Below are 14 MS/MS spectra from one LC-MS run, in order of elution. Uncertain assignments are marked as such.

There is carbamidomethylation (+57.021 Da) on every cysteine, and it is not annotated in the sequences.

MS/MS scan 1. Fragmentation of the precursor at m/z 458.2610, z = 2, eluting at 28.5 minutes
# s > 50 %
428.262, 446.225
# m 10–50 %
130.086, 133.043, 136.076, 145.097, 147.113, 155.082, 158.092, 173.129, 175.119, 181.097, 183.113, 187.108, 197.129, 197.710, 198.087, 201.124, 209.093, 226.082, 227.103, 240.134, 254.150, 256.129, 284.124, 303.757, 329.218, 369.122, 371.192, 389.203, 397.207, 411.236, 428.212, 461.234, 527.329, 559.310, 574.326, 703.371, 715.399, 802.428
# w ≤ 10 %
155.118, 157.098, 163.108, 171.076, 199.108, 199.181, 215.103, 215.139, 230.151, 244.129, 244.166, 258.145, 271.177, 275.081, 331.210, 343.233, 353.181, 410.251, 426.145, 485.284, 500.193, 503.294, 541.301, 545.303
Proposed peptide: TVGVVDTPK
Certainty: favoured, 70%
Other contenders: anything else (outside chance, 30%)
Ion assignments: 147.11 (y1) | 244.17 (y2) | 559.31 (y5) | 715.40 (y7) | 201.12 (b2) | 258.15 (b3) | 130.09 (y1-NH3) | 541.30 (y5-H2O) | 183.11 (b2-H2O) | 240.13 (b3-H2O) | 173.13 (a2) | 230.15 (a3)

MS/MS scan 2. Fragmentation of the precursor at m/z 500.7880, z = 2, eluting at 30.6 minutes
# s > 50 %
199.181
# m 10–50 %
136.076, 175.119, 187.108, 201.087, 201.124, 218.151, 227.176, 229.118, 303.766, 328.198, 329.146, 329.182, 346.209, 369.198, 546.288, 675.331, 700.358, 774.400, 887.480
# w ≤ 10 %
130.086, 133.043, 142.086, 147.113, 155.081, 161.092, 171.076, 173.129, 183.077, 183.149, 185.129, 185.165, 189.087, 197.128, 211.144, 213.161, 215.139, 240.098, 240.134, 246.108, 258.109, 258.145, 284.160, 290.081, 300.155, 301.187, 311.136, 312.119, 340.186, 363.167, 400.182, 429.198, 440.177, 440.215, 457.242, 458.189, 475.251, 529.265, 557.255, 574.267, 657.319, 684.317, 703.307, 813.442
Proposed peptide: LLVEAEQAK
Certainty: secure, 99%
Calculated mass: 999.5601 Da
Bonds covered: 8 of 8
Organism: Equus caballus
Order not fixed by the main ion series: none
Ion assignments: 147.11 (y1) | 218.15 (y2) | 346.21 (y3) | 475.25 (y4) | 546.29 (y5) | 675.33 (y6) | 774.40 (y7) | 887.48 (y8) | 227.18 (b2) | 130.09 (y1-NH3) | 201.12 (y2-NH3) | 328.20 (y3-H2O) | 329.18 (y3-NH3) | 457.24 (y4-H2O) | 529.27 (y5-NH3) | 657.32 (y6-H2O) | 199.18 (a2) | 183.08 (int. EA-H2O) | 185.17 (int. LV-CO) | 201.09 (int. EA) | 213.16 (int. LV) | 229.12 (int. VE) | 240.10 (int. EQ-H2O) | 258.11 (int. EQ) | 300.16 (int. VEA) | 311.14 (int. AEQ-H2O) | 329.15 (int. AEQ) | 400.18 (int. AEQA) | 429.20 (int. VEAE) | 458.19 (int. EAEQ)

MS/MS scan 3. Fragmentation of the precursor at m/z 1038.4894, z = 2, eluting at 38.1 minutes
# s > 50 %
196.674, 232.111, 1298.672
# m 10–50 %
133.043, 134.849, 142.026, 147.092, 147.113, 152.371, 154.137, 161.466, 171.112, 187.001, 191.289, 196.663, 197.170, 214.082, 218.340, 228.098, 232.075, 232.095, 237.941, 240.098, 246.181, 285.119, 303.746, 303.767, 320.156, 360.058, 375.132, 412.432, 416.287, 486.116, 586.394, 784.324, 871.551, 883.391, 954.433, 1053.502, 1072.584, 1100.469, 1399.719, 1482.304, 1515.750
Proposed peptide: SGSACVDTPEEGYHAVAVVK
Certainty: probable, 90%
Calculated mass: 2074.9630 Da
Bonds covered: 8 of 19
Organism: Equus caballus
Order not fixed by the main ion series: S1-S3, A4-D7, P9-E10, E11-H14, A15-V16, A17-V18
Ion assignments: 147.11 (y1) | 246.18 (y2) | 416.29 (y4) | 586.39 (y6) | 1072.58 (y10) | 1298.67 (y12) | 1399.72 (y13) | 232.10 (b3) | 214.08 (b3-H2O) | 285.12 (b4-H2O) | 375.13 (int. CVD) | 133.04 (immonium C(cam))

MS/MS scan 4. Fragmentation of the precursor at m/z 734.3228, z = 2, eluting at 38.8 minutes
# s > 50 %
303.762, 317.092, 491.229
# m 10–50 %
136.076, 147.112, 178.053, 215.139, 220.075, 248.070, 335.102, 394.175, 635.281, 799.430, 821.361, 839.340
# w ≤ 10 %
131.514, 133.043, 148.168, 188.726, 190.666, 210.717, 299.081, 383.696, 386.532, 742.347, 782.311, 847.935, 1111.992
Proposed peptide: none found

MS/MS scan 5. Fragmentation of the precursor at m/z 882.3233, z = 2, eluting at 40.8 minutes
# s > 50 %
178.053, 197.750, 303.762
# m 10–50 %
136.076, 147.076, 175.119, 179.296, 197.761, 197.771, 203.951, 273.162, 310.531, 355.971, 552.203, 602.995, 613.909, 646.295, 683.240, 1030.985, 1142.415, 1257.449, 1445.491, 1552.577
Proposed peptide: unknown

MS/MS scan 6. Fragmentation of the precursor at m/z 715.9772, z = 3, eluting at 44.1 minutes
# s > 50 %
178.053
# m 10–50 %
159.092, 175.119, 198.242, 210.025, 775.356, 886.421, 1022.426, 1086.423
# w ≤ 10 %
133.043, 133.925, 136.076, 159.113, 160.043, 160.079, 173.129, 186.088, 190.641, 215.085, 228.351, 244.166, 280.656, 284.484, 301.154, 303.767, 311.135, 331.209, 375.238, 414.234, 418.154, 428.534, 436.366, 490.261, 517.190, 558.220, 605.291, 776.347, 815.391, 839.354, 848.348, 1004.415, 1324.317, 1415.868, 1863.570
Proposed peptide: MTVDESGQLVSCSM[Oxidation]DDTVR
Certainty: probable, 90%
Calculated mass: 2144.9024 Da
Bonds covered: 7 of 18
Organism: Equus caballus
Order not fixed by the main ion series: M1-Q8, L9-V10, S11-C12, S13-M14, T17-V18
Ion assignments: 175.12 (y1) | 375.24 (y3) | 490.26 (y4) | 605.29 (y5) | 839.35 (y7) | 1086.42 (y9) | 848.35 (b8) | 775.36 (y7-CH4SO) | 1022.43 (y9-CH4SO) | 215.09 (b2-H2O) | 558.22 (b5-H2O) | 133.04 (immonium C(cam))

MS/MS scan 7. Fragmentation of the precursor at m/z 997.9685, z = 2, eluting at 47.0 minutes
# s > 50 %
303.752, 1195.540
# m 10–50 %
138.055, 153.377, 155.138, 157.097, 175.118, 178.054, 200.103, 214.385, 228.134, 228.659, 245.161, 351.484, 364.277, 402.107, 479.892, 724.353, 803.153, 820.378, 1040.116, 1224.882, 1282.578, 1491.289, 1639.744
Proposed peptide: GVAQPPYSPGATIEYECR
Certainty: probable, 90%
Calculated mass: 1993.9204 Da
Bonds covered: 6 of 17
Order not fixed by the main ion series: G1-V2, P5-Y7, P9-C17
Ion assignments: 175.12 (y1) | 1195.54 (y10) | 1282.58 (y11) | 1639.74 (y14) | 820.38 (y14²⁺) | 157.10 (b2) | 228.13 (b3)

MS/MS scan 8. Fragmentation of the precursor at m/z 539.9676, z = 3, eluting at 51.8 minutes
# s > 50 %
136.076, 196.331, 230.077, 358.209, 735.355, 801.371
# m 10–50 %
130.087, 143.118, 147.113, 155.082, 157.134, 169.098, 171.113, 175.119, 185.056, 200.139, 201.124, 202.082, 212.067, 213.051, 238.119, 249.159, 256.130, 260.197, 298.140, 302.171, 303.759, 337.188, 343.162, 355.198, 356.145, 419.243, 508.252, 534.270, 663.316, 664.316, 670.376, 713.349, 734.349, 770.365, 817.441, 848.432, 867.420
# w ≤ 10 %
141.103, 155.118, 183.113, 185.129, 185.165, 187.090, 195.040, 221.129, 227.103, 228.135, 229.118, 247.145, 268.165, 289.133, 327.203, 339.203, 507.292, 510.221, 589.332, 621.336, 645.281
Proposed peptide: VAIPASVLPGPEEPGGK
Certainty: probable, 90%
Calculated mass: 1616.8774 Da
Bonds covered: 6 of 16
Organism: Equus caballus
Order not fixed by the main ion series: V1-A2, I3-L8, P11-E13, P14-G16
Ion assignments: 147.11 (y1) | 358.21 (y4) | 713.35 (y7) | 770.37 (y8) | 867.42 (y9) | 171.11 (b2) | 130.09 (y1-NH3) | 143.12 (a2)
Apparently also in the isolation window: DNLAEDIMR, 2+, precursor 538.76. Ions: 175.12 (y1) | 230.08 (b2) | 343.16 (b3) | 419.24 (y3) | 534.27 (y4) | 663.32 (y5) | 734.35 (y6)

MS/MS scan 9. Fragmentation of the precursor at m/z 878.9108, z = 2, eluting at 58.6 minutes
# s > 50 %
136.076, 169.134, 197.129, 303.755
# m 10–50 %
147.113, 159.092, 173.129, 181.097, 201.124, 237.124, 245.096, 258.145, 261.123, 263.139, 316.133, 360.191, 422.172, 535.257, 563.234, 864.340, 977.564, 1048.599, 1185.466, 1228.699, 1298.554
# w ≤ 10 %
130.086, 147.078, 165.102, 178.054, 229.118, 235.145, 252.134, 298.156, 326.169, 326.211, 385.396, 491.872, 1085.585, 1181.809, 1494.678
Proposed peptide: VYPVLGTYWDNCNR
Certainty: probable, 90%
Calculated mass: 1755.8039 Da
Bonds covered: 6 of 13
Organism: Equus caballus
Order not fixed by the main ion series: V1-Y2, G6-Y8, W9-D10, N11-R14
Ion assignments: 563.23 (y4) | 864.34 (y6) | 1185.47 (y9) | 1298.55 (y10) | 1494.68 (y12) | 263.14 (b2) | 360.19 (b3) | 235.15 (a2) | 136.08 (immonium Y) | 159.09 (immonium W)

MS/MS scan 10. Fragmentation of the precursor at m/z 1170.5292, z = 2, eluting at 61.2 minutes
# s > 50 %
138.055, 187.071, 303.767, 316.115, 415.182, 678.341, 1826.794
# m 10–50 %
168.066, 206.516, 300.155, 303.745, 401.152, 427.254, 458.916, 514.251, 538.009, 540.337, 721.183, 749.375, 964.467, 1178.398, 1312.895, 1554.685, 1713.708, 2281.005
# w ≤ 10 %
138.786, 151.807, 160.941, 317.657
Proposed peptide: DAEVVLCGGTENMSQAPFCVR
Certainty: probable, 90%
Calculated mass: 2339.0344 Da
Bonds covered: 8 of 20
Organism: Equus caballus
Order not fixed by the main ion series: D1-A2, C7-M13, S14-Q15, P17-R21
Ion assignments: 678.34 (y5) | 749.38 (y6) | 964.47 (y8) | 1713.71 (y15) | 1826.79 (y16) | 187.07 (b2) | 316.12 (b3) | 415.18 (b4) | 514.25 (b5) | 300.16 (int. AEV)

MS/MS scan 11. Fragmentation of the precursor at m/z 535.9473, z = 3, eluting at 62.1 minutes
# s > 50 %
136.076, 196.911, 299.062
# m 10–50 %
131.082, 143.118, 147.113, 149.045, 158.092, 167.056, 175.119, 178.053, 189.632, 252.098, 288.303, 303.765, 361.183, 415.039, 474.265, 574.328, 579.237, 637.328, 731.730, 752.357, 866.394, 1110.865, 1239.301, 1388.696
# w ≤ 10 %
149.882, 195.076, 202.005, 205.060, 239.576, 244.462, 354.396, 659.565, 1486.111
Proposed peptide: SAAGLQVLNDYLADR
Certainty: probable, 90%
Calculated mass: 1604.8158 Da
Bonds covered: 6 of 14
Organism: Equus caballus
Order not fixed by the main ion series: S1-L8, A13-D14
Ion assignments: 175.12 (y1) | 361.18 (y3) | 474.27 (y4) | 637.33 (y5) | 752.36 (y6) | 866.39 (y7) | 158.09 (y1-NH3) | 131.08 (a2) | 136.08 (immonium Y)

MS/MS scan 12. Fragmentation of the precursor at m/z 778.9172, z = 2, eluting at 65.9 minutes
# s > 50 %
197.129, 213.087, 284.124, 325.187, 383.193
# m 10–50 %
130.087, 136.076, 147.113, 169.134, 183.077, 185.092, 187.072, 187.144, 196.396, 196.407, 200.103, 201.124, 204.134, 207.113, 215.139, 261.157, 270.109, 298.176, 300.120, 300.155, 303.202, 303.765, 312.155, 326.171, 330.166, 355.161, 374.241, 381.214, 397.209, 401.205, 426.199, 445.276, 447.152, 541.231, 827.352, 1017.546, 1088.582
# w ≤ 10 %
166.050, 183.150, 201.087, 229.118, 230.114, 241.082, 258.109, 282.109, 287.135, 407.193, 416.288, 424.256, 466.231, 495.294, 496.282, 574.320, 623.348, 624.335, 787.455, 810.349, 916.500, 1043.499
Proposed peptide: unidentified

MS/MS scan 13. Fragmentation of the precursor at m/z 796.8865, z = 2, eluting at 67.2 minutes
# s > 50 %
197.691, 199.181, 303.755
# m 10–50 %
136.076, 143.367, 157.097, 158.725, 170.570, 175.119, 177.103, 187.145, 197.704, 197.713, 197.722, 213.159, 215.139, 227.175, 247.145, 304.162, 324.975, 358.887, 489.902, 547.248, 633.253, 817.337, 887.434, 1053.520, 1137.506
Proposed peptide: unassigned

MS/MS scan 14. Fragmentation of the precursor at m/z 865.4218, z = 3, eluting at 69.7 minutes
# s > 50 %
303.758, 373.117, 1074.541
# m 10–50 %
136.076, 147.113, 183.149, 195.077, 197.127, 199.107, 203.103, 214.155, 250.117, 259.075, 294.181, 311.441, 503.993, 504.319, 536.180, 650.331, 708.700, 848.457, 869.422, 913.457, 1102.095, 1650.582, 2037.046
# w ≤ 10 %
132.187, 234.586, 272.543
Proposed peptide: [Gln->pyro-Glu]-QM[Oxidation]NYSTNTQIQVLPEGGETPIFK
Certainty: probable, 90%
Calculated mass: 2593.2370 Da
Bonds covered: 8 of 22
Organism: Equus caballus
Order not fixed by the main ion series: Q1-M2, S5-L13, P14-E15, G16-T19, P20-I21
Ion assignments: 147.11 (y1) | 294.18 (y2) | 504.32 (y4) | 848.46 (y8) | 1074.54 (y10) | 259.08 (b2) | 373.12 (b3) | 536.18 (b4) | 195.08 (b2-CH4SO) | 199.11 (int. TP) | 136.08 (immonium Y)

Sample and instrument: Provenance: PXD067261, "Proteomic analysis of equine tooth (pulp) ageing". Taxon: Equus caballus. Sample details: material: dental pulp of cheek tooth; extract: guanidine hydrochloride extract. The enzyme used for digestion was trypsin. Recorded on Q Exactive HF.